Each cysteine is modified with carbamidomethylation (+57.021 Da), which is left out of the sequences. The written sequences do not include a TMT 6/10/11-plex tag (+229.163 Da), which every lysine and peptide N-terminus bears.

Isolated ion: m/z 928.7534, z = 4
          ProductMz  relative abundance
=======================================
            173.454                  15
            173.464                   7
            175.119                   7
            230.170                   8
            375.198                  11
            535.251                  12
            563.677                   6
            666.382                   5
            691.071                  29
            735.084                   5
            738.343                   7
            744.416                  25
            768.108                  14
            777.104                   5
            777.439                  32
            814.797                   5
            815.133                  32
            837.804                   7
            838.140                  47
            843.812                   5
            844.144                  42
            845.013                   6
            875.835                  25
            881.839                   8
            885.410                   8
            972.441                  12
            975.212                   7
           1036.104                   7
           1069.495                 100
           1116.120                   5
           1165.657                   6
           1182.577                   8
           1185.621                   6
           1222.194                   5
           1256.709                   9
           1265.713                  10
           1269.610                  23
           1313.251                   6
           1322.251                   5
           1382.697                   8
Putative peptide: ETSENALKKPVADCVISIPSFFTDAER
Reliability: firm
Monoisotopic mass: 3710.9798 Da
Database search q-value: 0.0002
Protein match: Heat shock 70 kDa protein 4L (HSPA4L, O95757)
Measured neutral mass: 3710.984 Da
Order not shown by the fragments: E1-K8, P10-D13, F22-D24, A25-E26
Assigned peaks:
175.12,y1
230.17,tag ion
375.20,y3
535.25,y9++
563.68,b9+++
666.38,b8++
691.07,b13+++
738.34,y6
744.42,b14+++
777.44,b15+++
815.13,b16+++
844.14,b17+++
845.01,b9++
881.84,b18+++
885.41,y7
972.44,y8
1036.10,b13++
1069.50,y9
1116.12,b14++
1165.66,b15++
1182.58,y10
1222.19,b16++
1256.71,b17-H2O++
1265.71,b17++
1269.61,y11
1313.25,b18-H2O++
1322.25,b18++
1382.70,y12

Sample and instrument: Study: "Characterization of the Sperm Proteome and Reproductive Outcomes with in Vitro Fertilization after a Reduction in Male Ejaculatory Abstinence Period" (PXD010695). The sample under study is from Homo sapiens. Sample details: material: sperm from semen; clinical group: normal. Enzyme: trypsin. Measured on Orbitrap Fusion (HCD).